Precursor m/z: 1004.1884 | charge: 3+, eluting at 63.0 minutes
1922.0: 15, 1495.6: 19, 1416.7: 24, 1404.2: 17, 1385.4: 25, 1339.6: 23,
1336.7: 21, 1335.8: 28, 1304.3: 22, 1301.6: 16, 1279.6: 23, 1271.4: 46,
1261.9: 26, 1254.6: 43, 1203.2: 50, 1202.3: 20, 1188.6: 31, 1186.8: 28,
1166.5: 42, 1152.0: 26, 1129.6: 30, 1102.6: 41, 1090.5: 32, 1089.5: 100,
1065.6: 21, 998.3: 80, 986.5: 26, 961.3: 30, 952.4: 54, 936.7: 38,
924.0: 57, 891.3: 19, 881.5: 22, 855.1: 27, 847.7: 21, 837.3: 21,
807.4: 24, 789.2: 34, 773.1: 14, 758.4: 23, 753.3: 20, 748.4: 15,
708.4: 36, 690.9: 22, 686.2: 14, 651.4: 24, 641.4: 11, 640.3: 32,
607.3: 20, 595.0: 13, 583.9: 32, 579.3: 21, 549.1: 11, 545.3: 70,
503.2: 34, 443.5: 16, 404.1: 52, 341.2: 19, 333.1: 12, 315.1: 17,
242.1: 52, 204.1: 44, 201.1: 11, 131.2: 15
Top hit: LQVEHTVTEEITDVDLVHAQIHVAEGK, probability 99%
Formula: C131H212N36O45 | Explained intensity: 83% | Bond coverage: 22 of 26 | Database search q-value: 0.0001 | Measured neutral mass: 3009.543 Da | Order not shown by the fragments: L1-Q2, T8-E10, G26-K27
Marked peaks: 204.1 -> y_2 | 242.1 -> b_2 | 315.1 -> y_3-H2O | 333.1 -> y_3 | 341.2 -> b_3 | 404.1 -> y_4 | 503.2 -> y_5 | 545.3 -> y_10²⁺ | 579.3 -> a_5 | 583.9 -> b_10²⁺ | 595.0 -> y_11²⁺ | 607.3 -> b_5 | 640.3 -> y_6 | 641.4 -> y_6 isotope | 651.4 -> y_12²⁺ | 690.9 -> b_12²⁺ | 708.4 -> b_6 | 748.4 -> b_13²⁺ | 753.3 -> y_7 | 758.4 -> y_14²⁺ | 807.4 -> b_7 | 847.7 -> y_23³⁺ | 881.5 -> y_8 | 891.3 -> b_8-NH3 | 924.0 -> y_25³⁺ | 936.7 -> b_25³⁺ | 952.4 -> y_9 | 961.3 -> b_17²⁺ | 998.3 -> p-H2O³⁺ | 1065.6 -> b_19²⁺ | 1089.5 -> y_10 | 1090.5 -> y_10 isotope | 1102.6 -> y_20²⁺ | 1129.6 -> b_20²⁺ | 1152.0 -> y_21²⁺ | 1166.5 -> b_10 | 1188.6 -> y_11 | 1202.3 -> y_22²⁺ | 1254.6 -> b_22²⁺ | 1271.4 -> y_23²⁺ | 1279.6 -> b_11 | 1301.6 -> y_12 | 1304.3 -> b_23²⁺ | 1335.8 -> y_24²⁺ | 1339.6 -> b_24²⁺ | 1385.4 -> y_25²⁺ | 1404.2 -> b_25²⁺ | 1416.7 -> y_13 | 1495.6 -> b_13 | 1922.0 -> b_17

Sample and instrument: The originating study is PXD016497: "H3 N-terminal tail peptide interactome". The sample derives from Xenopus laevis. Recorded for this sample: material: egg extract; extract: biotinylated H3.3 N-terminal tail peptide pull-down, streptavidin beads. The protein sample was treated with trypsin for digestion. MS2 spectra: HCD, acquired on Orbitrap Fusion. Low-resolution MS/MS; allow 0.5 m/z on fragment masses.